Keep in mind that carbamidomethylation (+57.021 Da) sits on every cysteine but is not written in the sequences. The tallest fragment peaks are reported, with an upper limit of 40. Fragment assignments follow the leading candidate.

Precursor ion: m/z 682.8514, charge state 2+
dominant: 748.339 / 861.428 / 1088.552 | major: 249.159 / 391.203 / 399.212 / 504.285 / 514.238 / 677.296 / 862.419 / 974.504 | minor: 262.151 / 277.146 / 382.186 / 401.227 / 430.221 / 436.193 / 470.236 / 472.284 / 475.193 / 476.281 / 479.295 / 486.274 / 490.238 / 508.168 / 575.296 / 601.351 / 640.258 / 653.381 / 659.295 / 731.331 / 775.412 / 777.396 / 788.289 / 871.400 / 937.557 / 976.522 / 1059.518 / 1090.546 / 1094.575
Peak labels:
262.151  y2
399.212  y3
514.238  y4
677.296  y5
748.339  y6
861.428  y7
974.504  y8
1088.552  y9
391.203  b3
504.285  b4
382.186  y3-NH3
659.295  y5-H2O
486.274  b4-H2O
249.159  a2
Top candidate: YINILAYDHSR
Chance of being right: 0.99
Molecular formula: C62H93N17O18
Mass error: -0.1 ppm
Explained intensity: 69%
Taxon: Homo sapiens
Observed mass: 1363.688 Da
Residues whose order the peaks leave open: Y1-I2, S10-R11

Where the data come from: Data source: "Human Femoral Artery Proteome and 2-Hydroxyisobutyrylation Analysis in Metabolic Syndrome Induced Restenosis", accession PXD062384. The sample was obtained from Homo sapiens. The sample was digested using trypsin. These spectra were measured on timsTOF Pro. These are deconvoluted peaks, so an ion of higher charge, the precursor included, can appear at its 1+ m/z.